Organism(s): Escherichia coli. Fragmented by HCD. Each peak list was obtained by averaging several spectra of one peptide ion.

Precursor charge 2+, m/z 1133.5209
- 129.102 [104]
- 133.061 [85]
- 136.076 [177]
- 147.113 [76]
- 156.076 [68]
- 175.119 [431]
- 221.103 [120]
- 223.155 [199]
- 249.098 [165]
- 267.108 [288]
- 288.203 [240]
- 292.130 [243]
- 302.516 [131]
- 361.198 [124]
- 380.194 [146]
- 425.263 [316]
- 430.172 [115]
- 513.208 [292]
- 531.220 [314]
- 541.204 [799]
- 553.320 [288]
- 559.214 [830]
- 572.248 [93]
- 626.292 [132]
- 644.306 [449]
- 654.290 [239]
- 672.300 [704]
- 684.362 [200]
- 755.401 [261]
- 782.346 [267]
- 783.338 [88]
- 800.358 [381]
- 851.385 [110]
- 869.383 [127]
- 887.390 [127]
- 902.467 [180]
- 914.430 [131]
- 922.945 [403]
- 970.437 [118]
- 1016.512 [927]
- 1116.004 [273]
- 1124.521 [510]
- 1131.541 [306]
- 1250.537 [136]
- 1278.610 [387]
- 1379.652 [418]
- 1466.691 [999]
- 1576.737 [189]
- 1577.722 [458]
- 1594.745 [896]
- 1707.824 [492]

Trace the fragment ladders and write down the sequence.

At charge 2+, a precursor m/z of 1133.5209 gives a neutral mass of 2265.027 Da.

y ladder as read from the C-terminus, with water plus a proton (19.018) as the base:
y1 175.119: +156.101 = R
y2 288.203: +113.084 = L/I
y3 425.263: +137.060 = H
y4 553.320: +128.057 = Q
y5 684.362: +131.042 = M
y6 755.401: +71.039 = A
y7 902.467: +147.066 = F
y8 1016.512: +114.045 = N
y9 1131.541: +115.029 = D
y10 1278.610: +147.069 = F
y11 1379.652: +101.042 = T
y12 1466.691: +87.039 = S
y13 1594.745: +128.054 = Q
y14 1707.824: +113.079 = L/I
Gap from the last y ion to MH+: 558.21 = a gap that this step does not resolve

b fragments, read from the N-terminus, starting with one proton (1.007):
b(n) 559.214: +558.207 = a gap that this step does not resolve
b(n) 672.300: +113.086 = L/I
b(n) 800.358: +128.058 = Q
b(n) 887.390: +87.032 = S
b(n) 1250.537: +363.147 = a gap that this step does not resolve

What the steps support is [558.207]LQSTFDNFAMQHLR; they leave the rest open. L = Leu or Ile.

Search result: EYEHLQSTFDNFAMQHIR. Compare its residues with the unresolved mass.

558.207 Da is EYEH, whose residues add up to 558.207.
Total: 2265.027 Da calculated, 2265.027 Da from the precursor.

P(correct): 99%
Labelled peaks: immonium Y at 136.076 | y1 at 175.119 | internal-EH-H2O at 249.098 | internal-EH at 267.108 | y2 at 288.203 | internal-EHL at 380.194 | y3 at 425.263 | internal-YEH at 430.172 | a4 at 531.220 | b4-H2O at 541.204 | y4 at 553.320 | b4 at 559.214 | a5 at 644.306 | b5-H2O at 654.290 | b5 at 672.300 | y5 at 684.362 | y6 at 755.401 | b6-H2O at 782.346 | b6-NH3 at 783.338 | b6 at 800.358 | b7-H2O at 869.383 | b7 at 887.390 | y7 at 902.467 | y15-NH3++ at 914.430 | y15++ at 922.945 | b8-H2O at 970.437 | y8 at 1016.512 | precursor-H2O++ at 1124.521 | y9 at 1131.541 | b10 at 1250.537 | y10 at 1278.610 | y11 at 1379.652 | y12 at 1466.691 | y13-H2O at 1576.737 | y13-NH3 at 1577.722 | y13 at 1594.745 | y14 at 1707.824